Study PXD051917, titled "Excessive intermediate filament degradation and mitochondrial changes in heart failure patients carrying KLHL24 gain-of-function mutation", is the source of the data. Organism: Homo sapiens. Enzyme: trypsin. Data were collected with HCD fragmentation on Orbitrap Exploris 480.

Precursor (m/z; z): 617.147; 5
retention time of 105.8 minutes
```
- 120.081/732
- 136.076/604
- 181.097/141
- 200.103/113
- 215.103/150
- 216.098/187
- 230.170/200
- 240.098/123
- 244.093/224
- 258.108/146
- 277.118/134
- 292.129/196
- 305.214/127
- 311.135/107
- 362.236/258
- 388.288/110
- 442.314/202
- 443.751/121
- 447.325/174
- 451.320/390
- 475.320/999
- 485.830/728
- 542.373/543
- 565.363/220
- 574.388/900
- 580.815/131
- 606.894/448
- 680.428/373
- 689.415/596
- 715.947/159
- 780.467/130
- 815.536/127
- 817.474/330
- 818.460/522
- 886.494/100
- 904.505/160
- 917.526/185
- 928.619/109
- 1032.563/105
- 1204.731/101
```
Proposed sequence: [TMTpro]-GIVDQSQQAYQEAFEISK[TMTpro]K[TMTpro] [99%]
Modified residues: a TMTpro tag on the N-terminus, a TMTpro tag on K18 and a TMTpro tag on K19
Elemental formula: C119[13C]21H224N28[15N]6O42
Monoisotopic mass: 3080.6964 Da
Intensity explained: 82%
Taxon: Homo sapiens
Order taken from the database: Q8-Q11
Explained peaks: 475.320 b2, 574.388 b3, 120.081 immonium F, 485.830 y3 2+, 136.076 immonium Y, 689.415 b4, 542.373 y4 2+, 606.894 y5 2+, 451.320 y1, 680.428 y6 2+, 817.474 b5, 362.236 b1, 244.093 internal DQ, 442.314 y2 2+, 292.129 internal YQ, 216.098 internal QS, 447.325 a2, 904.505 b6, 715.947 y7 2+, 215.103 internal VD, 258.108 internal QE, 277.118 internal FE, 780.467 y8 2+, 305.214 whole tag, 240.098 internal QE-H2O, 200.103 internal QA, 1032.563 b7, 886.494 b6-H2O